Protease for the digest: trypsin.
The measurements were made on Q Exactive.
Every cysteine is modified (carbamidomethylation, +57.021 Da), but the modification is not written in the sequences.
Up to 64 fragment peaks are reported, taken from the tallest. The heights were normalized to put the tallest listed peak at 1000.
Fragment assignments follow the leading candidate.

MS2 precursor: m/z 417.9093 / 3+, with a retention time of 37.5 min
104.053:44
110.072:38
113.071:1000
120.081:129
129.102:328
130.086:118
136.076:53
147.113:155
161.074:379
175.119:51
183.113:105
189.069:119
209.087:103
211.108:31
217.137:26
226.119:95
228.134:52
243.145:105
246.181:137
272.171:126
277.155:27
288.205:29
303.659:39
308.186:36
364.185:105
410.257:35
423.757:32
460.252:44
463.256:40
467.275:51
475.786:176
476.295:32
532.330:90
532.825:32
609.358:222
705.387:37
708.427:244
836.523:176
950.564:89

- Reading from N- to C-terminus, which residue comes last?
  Lysine, i.e. K.

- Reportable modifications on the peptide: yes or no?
  Nope.

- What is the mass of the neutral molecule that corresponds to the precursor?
  1250.706 Da, the result of (m/z minus 1.00728) times 3.

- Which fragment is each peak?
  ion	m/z
M immonium	104.053
y1-H2O	129.102
y1-NH3	130.086
Y immonium	136.076
y1	147.113
a2	161.074
b2	189.069
internal IN	228.134
internal NK	243.145
y2	246.181
internal YL	277.155
internal SYL	364.185
internal VSYL	463.256
y8-NH3++	467.275
y8++	475.786
y9++	532.330
y5	609.358
y6	708.427
y7	836.523
y8	950.564

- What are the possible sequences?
  GMINKVSYLVK [very high]